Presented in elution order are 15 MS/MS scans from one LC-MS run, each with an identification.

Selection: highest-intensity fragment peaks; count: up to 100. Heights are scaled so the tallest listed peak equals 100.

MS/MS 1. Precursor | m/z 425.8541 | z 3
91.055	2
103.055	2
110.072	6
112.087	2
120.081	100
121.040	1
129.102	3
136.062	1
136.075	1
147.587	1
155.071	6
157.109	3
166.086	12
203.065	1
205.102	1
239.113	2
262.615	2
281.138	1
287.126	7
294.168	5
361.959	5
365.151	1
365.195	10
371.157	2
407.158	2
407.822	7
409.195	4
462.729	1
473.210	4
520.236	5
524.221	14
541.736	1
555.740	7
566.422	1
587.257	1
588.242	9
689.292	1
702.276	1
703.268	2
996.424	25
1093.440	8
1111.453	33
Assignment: RHDDNRSDNF
Conf.: 0.99
Calculated mass: 1274.5388 Da
Labelled peaks: y1 166.086, b2 294.168, b2++ 147.587, b3 409.195, b3++ 205.102, b4 524.221, b4++ 262.615, b8 996.424, b9++ 555.740, b9-NH3 1093.440, int SD 203.065, int DNRS 473.210, H immonium 110.072, R-NH3 immonium 112.087, F immonium 120.081

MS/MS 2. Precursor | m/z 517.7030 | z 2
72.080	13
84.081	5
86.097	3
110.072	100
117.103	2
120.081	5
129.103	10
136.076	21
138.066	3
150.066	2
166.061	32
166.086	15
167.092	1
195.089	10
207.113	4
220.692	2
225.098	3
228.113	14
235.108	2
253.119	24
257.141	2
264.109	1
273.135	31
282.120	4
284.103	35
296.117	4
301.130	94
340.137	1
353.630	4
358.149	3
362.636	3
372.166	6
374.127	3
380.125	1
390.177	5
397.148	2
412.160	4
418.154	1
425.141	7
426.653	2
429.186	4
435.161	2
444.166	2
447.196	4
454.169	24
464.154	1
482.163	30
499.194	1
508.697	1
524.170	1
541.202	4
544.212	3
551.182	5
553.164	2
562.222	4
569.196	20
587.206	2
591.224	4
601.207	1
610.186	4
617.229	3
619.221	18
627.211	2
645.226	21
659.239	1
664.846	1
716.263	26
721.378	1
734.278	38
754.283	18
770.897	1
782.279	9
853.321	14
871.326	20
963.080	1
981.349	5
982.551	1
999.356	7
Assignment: YHGDDGHSF
Conf.: 0.99
Calculated mass: 1033.3890 Da
Labelled peaks: y1 166.086, y2 253.119, y3 390.177, y4 447.196, y5 562.222, y7 734.278, y8 871.326, b2 301.130, b3 358.149, b6 645.226, b7 782.279, b8++ 435.161, y2-H2O 235.108, y3-H2O 372.166, y4-H2O 429.186, y5-H2O 544.212, y6-H2O 659.239, y7-H2O 716.263, y8-H2O 853.321, b3-H2O 340.137, b6-H2O 627.211, a2 273.135, a6 617.229, a7 754.283, precursor-H2O++ 508.697, int HG-CO 167.092, int HG 195.089, int HS 225.098, int GHS-H2O 264.109, int GHS 282.120, int DGHS 397.148, int HGDD 425.141, H immonium 110.072, F immonium 120.081, Y immonium 136.076

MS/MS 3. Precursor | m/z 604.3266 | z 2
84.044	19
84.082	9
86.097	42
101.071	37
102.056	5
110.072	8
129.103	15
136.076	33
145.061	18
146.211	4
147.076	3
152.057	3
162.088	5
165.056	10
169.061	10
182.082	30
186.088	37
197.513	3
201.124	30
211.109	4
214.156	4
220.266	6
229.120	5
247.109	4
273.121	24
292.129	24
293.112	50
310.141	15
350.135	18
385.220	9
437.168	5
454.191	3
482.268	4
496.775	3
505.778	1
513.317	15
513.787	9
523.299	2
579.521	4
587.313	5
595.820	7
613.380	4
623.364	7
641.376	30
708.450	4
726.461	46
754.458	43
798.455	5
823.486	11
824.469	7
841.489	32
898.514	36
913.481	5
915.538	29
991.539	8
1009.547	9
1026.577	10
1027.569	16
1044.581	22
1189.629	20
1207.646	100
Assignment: EVRKQISGQY
Conf.: 0.99
Calculated mass: 1206.6357 Da
Labelled peaks: y1 182.082, y2 310.141, y4 454.191, b2 229.120, b3 385.220, b4 513.317, b5 641.376, b6 754.458, b7 841.489, b8 898.514, b9 1026.577, b9++ 513.787, y2-H2O 292.129, y2-NH3 293.112, y3-NH3 350.135, y4-NH3 437.168, b2-H2O 211.109, b5-H2O 623.364, b7-H2O 823.486, b7-NH3 824.469, b9-NH3 1009.547, a1 102.056, a2 201.124, a5 613.380, a6 726.461, precursor-NH3++ 595.820, precursor 1207.646, int SG 145.061, int GQ 186.088, int SGQ 273.121, E-H2O immonium 84.044, K-NH3 immonium 84.082, L/I immonium 86.097, Q immonium 101.071, Y immonium 136.076

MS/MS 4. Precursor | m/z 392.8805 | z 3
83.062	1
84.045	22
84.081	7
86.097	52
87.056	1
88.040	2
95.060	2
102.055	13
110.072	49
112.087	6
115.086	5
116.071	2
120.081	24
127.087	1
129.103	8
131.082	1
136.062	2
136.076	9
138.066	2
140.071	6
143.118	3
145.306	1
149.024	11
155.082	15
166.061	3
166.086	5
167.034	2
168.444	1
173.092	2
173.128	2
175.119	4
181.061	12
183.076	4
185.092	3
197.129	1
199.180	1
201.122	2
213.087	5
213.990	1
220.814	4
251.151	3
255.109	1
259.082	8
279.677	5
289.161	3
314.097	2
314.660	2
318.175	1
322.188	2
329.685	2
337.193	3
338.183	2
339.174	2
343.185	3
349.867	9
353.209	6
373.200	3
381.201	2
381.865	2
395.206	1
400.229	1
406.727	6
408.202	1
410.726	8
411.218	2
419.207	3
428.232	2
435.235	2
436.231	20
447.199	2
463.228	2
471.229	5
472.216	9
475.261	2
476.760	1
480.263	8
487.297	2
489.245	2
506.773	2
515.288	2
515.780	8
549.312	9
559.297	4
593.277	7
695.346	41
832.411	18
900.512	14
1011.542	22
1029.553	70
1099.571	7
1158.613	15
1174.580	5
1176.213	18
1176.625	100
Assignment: EARDRINRF
Conf.: 0.99
Calculated mass: 1175.6160 Da
Labelled peaks: y1 166.086, y2 322.188, y3 436.231, y4 549.312, y5++ 353.209, y6++ 410.726, y8+++ 349.867, b4 472.216, b5++ 314.660, b7++ 428.232, b8 1011.542, y3-NH3 419.207, y7-NH3++ 480.263, y8-H2O++ 515.288, y8-NH3++ 515.780, b2-H2O 183.076, b3-H2O 339.174, a1 102.055, a2 173.092, precursor 1176.625, E-H2O immonium 84.045, L/I immonium 86.097, N immonium 87.056, D immonium 88.040, R-NH3 immonium 112.087, F immonium 120.081

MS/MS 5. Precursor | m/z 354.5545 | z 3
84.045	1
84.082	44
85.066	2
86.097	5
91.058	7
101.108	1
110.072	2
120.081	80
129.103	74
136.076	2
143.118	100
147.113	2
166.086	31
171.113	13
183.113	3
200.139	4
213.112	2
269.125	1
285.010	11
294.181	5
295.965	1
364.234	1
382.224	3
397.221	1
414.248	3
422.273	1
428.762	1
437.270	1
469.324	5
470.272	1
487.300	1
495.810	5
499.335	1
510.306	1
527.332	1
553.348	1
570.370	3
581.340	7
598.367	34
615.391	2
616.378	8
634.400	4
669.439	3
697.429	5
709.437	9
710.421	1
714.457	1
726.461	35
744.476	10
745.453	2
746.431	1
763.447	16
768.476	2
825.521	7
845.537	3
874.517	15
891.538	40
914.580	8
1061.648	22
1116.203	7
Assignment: AVKERIAKF
Conf.: 0.99
Calculated mass: 1060.6393 Da
Labelled peaks: y1 166.086, y2 294.181, y3++ 183.113, y5 634.400, y6 763.447, y6++ 382.224, y7 891.538, y8++ 495.810, b2 171.113, b6 697.429, b7 768.476, y6-NH3 746.431, y7-NH3 874.517, y7-H2O++ 437.270, y8-NH3++ 487.300, a2 143.118, a6 669.439, precursor 1061.648, int AK 200.139, int KER 414.248, int RIAK 469.324, int ERIA 470.272, int KERI 527.332, E-H2O immonium 84.045, K-NH3 immonium 84.082, L/I immonium 86.097, K immonium 101.108, F immonium 120.081

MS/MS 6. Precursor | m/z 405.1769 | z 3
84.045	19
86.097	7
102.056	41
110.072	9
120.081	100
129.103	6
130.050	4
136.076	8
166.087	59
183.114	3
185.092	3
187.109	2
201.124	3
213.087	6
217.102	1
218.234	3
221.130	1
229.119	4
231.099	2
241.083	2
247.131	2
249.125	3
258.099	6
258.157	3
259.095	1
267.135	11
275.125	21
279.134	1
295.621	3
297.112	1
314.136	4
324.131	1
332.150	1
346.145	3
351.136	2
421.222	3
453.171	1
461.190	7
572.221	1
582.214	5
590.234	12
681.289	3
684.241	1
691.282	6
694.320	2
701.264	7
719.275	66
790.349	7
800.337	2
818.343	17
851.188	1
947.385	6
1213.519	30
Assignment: HHGEEEVETF
Conf.: 0.99
Calculated mass: 1212.5047 Da
Labelled peaks: y1 166.087, y2 267.135, b2 275.125, b3 332.150, b4 461.190, b4++ 231.099, b5 590.234, b5++ 295.621, b6 719.275, b7 818.343, b8 947.385, y2-H2O 249.125, b3-H2O 314.136, b5-H2O 572.221, b6-H2O 701.264, b6-H2O++ 351.136, b7-H2O 800.337, a2 247.131, a6 691.282, a7 790.349, precursor 1213.519, int EV-CO 201.124, int EV 229.119, int EE-H2O 241.083, int EE 259.095, int HGE 324.131, int HGEE 453.171, E-H2O immonium 84.045, E immonium 102.056, H immonium 110.072, F immonium 120.081

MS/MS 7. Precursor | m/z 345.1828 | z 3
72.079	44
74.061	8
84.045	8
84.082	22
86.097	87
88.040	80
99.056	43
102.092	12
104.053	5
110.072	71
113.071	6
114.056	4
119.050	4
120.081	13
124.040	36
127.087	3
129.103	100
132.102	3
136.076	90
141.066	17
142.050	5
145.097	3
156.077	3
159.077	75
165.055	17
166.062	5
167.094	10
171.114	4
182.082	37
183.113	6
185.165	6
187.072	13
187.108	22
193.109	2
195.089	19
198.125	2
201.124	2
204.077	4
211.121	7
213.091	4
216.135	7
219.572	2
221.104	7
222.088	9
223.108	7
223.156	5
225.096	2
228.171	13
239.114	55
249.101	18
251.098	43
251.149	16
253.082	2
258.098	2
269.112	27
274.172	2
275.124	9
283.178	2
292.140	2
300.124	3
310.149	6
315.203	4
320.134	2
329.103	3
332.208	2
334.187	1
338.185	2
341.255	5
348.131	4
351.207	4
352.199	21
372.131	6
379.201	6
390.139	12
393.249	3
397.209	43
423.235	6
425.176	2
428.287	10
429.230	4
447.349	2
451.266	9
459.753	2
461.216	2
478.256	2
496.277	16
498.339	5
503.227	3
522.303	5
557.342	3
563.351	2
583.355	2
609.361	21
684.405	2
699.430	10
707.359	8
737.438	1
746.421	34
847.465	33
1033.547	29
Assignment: DATHLVKSY
Conf.: 0.99
Calculated mass: 1032.5240 Da
Labelled peaks: y1 182.082, y2 269.112, y3 397.209, y4 496.277, y5 609.361, y6 746.421, y7 847.465, y8++ 459.753, b2 187.072, b4 425.176, b4++ 213.091, y2-H2O 251.098, y3-H2O 379.201, a1 88.040, a2 159.077, int KS-H2O 198.125, int TH-CO 211.121, int KS 216.135, int TH-H2O 221.104, int HL-CO 223.156, int VK 228.171, int TH 239.114, int HL 251.149, int ATH-H2O 292.140, int ATH 310.149, int VKS 315.203, int THL-H2O 334.187, int LVK 341.255, int THL 352.199, int ATHL 423.235, int LVKS 428.287, int THLV 451.266, V immonium 72.079, T immonium 74.061, K-NH3 immonium 84.082, L/I immonium 86.097, H immonium 110.072, Y immonium 136.076

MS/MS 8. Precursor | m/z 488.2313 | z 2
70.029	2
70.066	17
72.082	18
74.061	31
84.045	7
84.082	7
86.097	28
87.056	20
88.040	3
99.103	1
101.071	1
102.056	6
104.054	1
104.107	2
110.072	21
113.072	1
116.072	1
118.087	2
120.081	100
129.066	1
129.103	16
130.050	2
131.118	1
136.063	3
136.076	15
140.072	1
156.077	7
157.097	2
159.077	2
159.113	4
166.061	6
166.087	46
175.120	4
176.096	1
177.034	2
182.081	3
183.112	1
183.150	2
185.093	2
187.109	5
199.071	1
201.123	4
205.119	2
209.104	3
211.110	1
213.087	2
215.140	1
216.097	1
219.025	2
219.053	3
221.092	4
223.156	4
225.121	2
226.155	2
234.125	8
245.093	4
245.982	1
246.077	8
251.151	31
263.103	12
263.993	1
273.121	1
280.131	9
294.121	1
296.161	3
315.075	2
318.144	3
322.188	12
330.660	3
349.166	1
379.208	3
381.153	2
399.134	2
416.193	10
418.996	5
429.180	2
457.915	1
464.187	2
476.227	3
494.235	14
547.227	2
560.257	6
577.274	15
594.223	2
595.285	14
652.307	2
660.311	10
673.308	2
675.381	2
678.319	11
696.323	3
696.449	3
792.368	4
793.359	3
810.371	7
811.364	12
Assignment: LHAGDTTNF
Conf.: 0.99
Calculated mass: 974.4458 Da
Labelled peaks: y1 166.087, y2 280.131, b2 251.151, b3 322.188, b4 379.208, b5 494.235, b6 595.285, b7 696.323, b8 810.371, y2-NH3 263.103, b5-H2O 476.227, b6-H2O 577.274, b7-H2O 678.319, b8-H2O 792.368, b8-NH3 793.359, a2 223.156, int AG-CO 101.071, int AG 129.066, int HA 209.104, int TN 216.097, int HAGD 381.153, T immonium 74.061, L/I immonium 86.097, N immonium 87.056, D immonium 88.040, H immonium 110.072, F immonium 120.081

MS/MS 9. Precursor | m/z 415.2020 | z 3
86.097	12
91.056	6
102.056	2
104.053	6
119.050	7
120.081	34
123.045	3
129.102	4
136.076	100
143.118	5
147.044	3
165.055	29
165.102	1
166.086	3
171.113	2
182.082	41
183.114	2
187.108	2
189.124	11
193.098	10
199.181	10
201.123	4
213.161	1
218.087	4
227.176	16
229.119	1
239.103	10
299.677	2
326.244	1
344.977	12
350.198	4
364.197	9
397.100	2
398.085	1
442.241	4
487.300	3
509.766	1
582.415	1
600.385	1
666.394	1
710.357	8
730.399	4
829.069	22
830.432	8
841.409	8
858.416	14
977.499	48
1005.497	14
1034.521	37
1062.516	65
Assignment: AVRDREMFGY
Conf.: 0.99
Calculated mass: 1242.5815 Da
Labelled peaks: y1 182.082, y2 239.103, b2 171.113, b4 442.241, b5++ 299.677, b6++ 364.197, b8 1005.497, b9 1062.516, b6-NH3 710.357, b7-NH3 841.409, a2 143.118, a8 977.499, a9 1034.521, E immonium 102.056, M immonium 104.053, F immonium 120.081, Y immonium 136.076

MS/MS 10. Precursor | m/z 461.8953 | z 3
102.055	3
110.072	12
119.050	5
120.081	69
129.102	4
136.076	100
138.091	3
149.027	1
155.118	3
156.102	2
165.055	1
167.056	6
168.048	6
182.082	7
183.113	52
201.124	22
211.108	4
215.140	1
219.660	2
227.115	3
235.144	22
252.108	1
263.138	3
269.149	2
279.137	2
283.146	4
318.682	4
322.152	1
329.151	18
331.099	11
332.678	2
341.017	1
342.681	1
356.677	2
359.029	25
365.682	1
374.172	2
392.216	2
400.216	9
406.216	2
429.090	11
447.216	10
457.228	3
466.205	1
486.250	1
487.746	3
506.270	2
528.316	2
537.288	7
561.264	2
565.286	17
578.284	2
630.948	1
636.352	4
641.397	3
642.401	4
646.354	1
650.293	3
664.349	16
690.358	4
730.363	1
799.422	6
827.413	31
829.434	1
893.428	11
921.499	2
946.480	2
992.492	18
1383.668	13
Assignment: EVYVSRPSHFY
Conf.: 0.99
Calculated mass: 1382.6619 Da
Labelled peaks: y1 182.082, y2 329.151, y3 466.205, y5 650.293, y7 893.428, y7++ 447.216, y8 992.492, b5 578.284, y8-H2O++ 487.746, b2-H2O 211.108, b3-H2O 374.172, a1 102.055, a2 201.124, precursor 1383.668, int VY-CO 235.144, int VY 263.138, int PSH 322.152, int YVSR 506.270, H immonium 110.072, F immonium 120.081, Y immonium 136.076

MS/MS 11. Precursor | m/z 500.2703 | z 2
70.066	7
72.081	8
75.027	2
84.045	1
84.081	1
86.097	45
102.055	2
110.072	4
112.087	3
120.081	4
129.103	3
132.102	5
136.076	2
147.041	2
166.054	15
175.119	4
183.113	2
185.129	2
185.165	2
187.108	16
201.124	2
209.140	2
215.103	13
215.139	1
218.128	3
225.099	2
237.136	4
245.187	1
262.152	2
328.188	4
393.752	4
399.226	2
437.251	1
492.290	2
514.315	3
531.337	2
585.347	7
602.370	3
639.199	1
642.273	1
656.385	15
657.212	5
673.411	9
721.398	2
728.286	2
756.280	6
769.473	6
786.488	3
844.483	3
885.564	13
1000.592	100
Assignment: HVTVIGGGLM(ox)
Conf.: 0.90
Calculated mass: 998.5219 Da
Labelled peaks: y1 166.054, b2 237.136, b4 437.251, b8 721.398, y1-CH4SO 102.055, y2-CH4SO 215.139, a2 209.140, V immonium 72.081, L/I immonium 86.097, H immonium 110.072
Likely interfering peptide: DVIAALRSR (2+, m/z 500.80): y1 175.119, b2 215.103, y2 262.152, b3 328.188, b4 399.226, y4 531.337, y5 602.370, y6 673.411, y8 885.564

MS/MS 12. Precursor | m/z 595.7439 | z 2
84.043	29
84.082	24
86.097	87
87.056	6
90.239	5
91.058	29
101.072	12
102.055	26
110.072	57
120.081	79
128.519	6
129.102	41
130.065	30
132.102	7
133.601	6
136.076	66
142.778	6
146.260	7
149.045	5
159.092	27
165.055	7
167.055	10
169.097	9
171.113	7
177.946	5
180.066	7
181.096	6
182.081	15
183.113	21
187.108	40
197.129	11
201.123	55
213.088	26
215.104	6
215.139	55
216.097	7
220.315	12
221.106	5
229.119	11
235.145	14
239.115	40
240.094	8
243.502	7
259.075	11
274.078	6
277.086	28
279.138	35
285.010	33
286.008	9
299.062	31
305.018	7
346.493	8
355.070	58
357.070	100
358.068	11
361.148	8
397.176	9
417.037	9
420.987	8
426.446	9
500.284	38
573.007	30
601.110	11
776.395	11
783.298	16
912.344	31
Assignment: THDNEWEM(ox)L
Conf.: 0.95
Calculated mass: 1189.4710 Da
Labelled peaks: y1 132.102, y2 279.138, b2 239.115, b6 783.298, b7 912.344, y2-CH4SO 215.139, b2-H2O 221.106, E-H2O immonium 84.043, L/I immonium 86.097, N immonium 87.056, E immonium 102.055, H immonium 110.072, W immonium 159.092

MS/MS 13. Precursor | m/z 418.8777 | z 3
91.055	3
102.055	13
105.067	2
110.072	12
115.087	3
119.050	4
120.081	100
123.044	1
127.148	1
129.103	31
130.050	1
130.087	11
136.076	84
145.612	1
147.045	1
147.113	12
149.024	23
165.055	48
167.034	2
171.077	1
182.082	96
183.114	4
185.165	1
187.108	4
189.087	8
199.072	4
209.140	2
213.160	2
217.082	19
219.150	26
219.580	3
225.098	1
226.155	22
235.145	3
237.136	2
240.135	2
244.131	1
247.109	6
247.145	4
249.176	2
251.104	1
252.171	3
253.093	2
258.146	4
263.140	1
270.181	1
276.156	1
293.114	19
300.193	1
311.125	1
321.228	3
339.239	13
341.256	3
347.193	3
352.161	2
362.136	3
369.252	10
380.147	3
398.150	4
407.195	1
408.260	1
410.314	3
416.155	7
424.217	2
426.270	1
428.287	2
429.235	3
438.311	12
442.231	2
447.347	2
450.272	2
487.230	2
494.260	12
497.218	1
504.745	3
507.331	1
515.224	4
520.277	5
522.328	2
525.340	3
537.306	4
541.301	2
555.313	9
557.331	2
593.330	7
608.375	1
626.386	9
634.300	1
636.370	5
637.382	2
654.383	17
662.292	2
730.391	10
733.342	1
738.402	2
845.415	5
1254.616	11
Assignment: FVYDHVFAEK
Conf.: 0.99
Calculated mass: 1253.6081 Da
Labelled peaks: y1 147.113, y2 276.156, y3 347.193, y4 494.260, y5 593.330, y6 730.391, y7 845.415, y8++ 504.745, b2 247.145, b5 662.292, y1-H2O 129.103, y1-NH3 130.087, y2-H2O 258.146, a2 219.150, a5 634.300, precursor 1254.616, int DHV 352.161, int YDH 416.155, int VYDH 515.224, E immonium 102.055, H immonium 110.072, F immonium 120.081, Y immonium 136.076

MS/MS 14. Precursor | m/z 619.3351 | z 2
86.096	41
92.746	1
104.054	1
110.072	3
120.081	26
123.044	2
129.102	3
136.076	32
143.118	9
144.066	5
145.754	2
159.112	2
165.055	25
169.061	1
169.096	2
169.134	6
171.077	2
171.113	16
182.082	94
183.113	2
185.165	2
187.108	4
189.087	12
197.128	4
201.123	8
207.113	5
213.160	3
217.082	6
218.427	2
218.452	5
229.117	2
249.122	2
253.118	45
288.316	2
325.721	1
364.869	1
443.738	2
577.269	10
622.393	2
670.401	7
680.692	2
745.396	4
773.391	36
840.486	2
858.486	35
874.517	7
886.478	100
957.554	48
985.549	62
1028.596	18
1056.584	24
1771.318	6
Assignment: DTFGRPVIVAY
Conf.: 0.98
Calculated mass: 1236.6503 Da
Labelled peaks: y1 182.082, y2 253.118, y8 874.517, b2 217.082, b5 577.269, b7 773.391, b8 886.478, b8++ 443.738, b9 985.549, b10 1056.584, a2 189.087, a7 745.396, a8 858.486, a9 957.554, a10 1028.596, int VA-CO 143.118, int PV-CO 169.134, int VA 171.113, int VI-CO 185.165, int PV 197.128, int VI 213.160, int TF 249.122, L/I immonium 86.096, F immonium 120.081, Y immonium 136.076

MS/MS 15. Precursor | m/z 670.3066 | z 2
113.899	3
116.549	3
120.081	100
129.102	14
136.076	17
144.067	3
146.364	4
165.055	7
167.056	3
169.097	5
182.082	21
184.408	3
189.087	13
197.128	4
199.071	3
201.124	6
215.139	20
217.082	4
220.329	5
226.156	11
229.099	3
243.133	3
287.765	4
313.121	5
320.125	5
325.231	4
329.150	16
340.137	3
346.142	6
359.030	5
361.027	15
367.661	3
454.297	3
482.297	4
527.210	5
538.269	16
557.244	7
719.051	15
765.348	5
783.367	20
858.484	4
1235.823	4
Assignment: DTFYKQPMFY
Conf.: 0.99
Calculated mass: 1338.5955 Da
Labelled peaks: y1 182.082, y2 329.150, y4 557.244, b2 217.082, b4 527.210, b6 783.367, b2-H2O 199.071, b3-H2O 346.142, a2 189.087, int PM 229.099, F immonium 120.081, Y immonium 136.076

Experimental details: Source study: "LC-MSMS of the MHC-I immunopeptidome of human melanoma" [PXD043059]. The analysed material came from Homo sapiens. Sample details: extract: MHC class I immunoprecipitated peptides. Proteolytic digestion was not part of the sample preparation. Acquired on orbitrap.